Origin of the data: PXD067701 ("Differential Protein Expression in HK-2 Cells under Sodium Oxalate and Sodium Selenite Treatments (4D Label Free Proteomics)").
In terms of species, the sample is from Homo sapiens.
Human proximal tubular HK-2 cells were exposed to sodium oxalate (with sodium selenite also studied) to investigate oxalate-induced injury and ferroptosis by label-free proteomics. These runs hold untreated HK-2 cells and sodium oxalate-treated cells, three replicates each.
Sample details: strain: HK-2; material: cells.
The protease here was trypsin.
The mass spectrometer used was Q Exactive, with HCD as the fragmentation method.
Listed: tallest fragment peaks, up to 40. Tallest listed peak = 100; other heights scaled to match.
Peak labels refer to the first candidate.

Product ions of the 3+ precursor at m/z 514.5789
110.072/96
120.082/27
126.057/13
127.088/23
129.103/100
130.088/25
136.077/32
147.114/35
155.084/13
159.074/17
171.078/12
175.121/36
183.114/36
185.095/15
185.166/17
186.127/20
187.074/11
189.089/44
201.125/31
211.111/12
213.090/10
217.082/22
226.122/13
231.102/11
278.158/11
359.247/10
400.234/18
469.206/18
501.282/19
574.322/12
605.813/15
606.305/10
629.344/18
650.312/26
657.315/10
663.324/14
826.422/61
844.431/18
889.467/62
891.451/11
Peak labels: y1 +R (175.121); y8 (889.467); y11++ +PSH (605.813); y12++ +D (663.324); b2 +SE (217.082); a2 (189.089); Imm-H (110.072)
Plausible peptides:
1) SEDPSHPSMALNTR: medium
Observed mass: 1540.715 Da